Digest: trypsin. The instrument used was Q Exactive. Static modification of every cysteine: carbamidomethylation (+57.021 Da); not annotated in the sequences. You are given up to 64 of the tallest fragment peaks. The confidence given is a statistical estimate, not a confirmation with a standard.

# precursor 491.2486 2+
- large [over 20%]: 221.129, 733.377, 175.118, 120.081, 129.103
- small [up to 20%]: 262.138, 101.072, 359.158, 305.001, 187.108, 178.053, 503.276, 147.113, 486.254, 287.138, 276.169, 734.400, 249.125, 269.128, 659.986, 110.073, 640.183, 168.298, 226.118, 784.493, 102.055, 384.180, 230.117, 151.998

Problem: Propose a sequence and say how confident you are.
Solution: TFTEQLDK
P(correct): 99%

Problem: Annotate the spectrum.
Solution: 101.072 (immonium Q), 102.055 (immonium E), 120.081 (immonium F), 129.103 (y(1)-H2O), 147.113 (y(1)), 221.129 (a(2)), 249.125 (b(2)), 262.138 (y(2)), 359.158 (int(TEQ)), 486.254 (y(4)-NH3), 503.276 (y(4)), 733.377 (y(6))

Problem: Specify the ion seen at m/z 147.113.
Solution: The ion at m/z 147.113 is y(1), corresponding to the last residue (K), charge 1+.